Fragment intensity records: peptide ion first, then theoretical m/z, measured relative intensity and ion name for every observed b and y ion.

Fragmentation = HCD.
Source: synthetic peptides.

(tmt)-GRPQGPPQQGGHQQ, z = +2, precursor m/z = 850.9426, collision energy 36
275.14	11	y2
287.19	6	b1
412.19	23	y3
443.29	36	b2
469.22	8	y4
524.30	11	b8++
526.24	17	y5
588.33	10	b9++
616.84	14	b10++
645.35	43	b11++
668.40	18	b4
713.88	100	b12++
725.43	20	b5
777.91	91	b13++
822.48	6	b6
879.41	8	y8
919.53	5	b7
976.46	17	y9
1033.48	9	y10
1047.59	18	b8
1175.65	14	b9
1232.67	10	b10
1258.59	12	y12
1289.69	35	b11
1426.75	14	b12

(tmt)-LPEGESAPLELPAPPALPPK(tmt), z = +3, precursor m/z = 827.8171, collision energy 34
285.69	11	y3++
343.25	7	b1
376.28	21	y1
426.28	5	y6++
473.33	12	y2
474.81	100	y7++
558.85	3	y9++
570.38	85	y3
683.47	8	y4
754.50	3	y5
755.41	5	b5
842.45	9	b6
851.56	12	y6
913.48	51	b7
948.61	28	y7
1019.65	2	y8
1116.70	8	y9
1123.62	4	b9
1252.66	23	b10
1365.75	18	b11
1533.84	9	b13

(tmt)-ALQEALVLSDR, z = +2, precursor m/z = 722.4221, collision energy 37
175.12	100	y1
290.15	6	y2
301.21	59	b1
377.18	10	y3
414.29	32	b2
490.26	11	y4
542.35	25	b3
589.33	9	y5
671.39	42	b4
702.41	9	y6
742.43	69	b5
773.45	27	y7
855.51	69	b6
902.49	19	y8
954.58	37	b7
1030.55	28	y9
1067.67	10	b8
1143.64	36	y10
1269.73	22	b10

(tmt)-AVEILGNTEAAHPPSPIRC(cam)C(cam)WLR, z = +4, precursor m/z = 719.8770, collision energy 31
175.12	3	y1
301.21	2	b1
400.28	2	b2
481.24	5	y11+++
526.93	5	y12+++
529.32	16	b3
574.29	2	y14+++
642.40	27	b4
650.99	3	y16+++
672.84	8	y10++
708.01	3	y18+++
718.39	9	b12++
721.36	100	y11++
755.49	19	b5
789.89	20	y12++
812.51	12	b6
825.41	16	y13++
826.41	6	y21+++
860.93	19	y14++
901.46	2	b22+++
925.45	17	y15++
926.55	8	b7
975.97	9	y16++
1027.60	3	b8
1033.00	3	y17++
1061.51	14	y18++
1118.05	2	y19++
1156.64	3	b9
1227.68	5	b10
1298.72	9	b11

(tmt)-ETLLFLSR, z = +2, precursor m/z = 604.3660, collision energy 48
175.12	71	y1
262.15	13	y2
359.21	36	b1
375.24	10	y3
460.26	62	b2
522.30	9	y4
573.34	100	b3
635.39	7	y5
686.43	64	b4
748.47	5	y6
833.50	12	b5
849.52	11	y7

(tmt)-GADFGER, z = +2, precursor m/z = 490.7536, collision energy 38
175.12	75	y1
287.19	7	b1
304.16	4	y2
358.23	8	b2
361.18	3	y3
473.26	94	b3
508.25	100	y4
620.32	17	b4
623.28	3	y5
677.35	31	b5
806.39	21	b6

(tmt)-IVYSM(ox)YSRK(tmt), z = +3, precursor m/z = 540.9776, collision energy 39
266.69	20	y2++
310.21	18	y3++
343.25	91	b1
376.28	99	y1
391.74	32	y4++
442.32	100	b2
508.77	4	y6++
590.31	5	y7++
605.39	67	b3
623.33	9	b8++
639.84	18	y8++
692.42	83	b4
839.45	13	b5

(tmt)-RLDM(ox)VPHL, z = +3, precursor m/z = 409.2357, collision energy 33
132.10	19	y1
193.64	4	b1++
269.16	22	y2
307.69	100	b3++
366.21	27	y3
381.21	75	b4++
386.27	1	b1
430.75	99	b5++
465.28	8	y4
479.27	27	b6++
547.80	10	b7++
612.32	3	y5
614.38	5	b3
761.42	4	b4
860.49	7	b5

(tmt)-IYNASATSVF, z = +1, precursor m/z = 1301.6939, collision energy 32
343.25	60	b1
506.32	48	b2
620.36	89	b3
691.40	80	b4
778.43	100	b5
849.47	77	b6
950.51	73	b7
1037.55	67	b8
1136.61	31	b9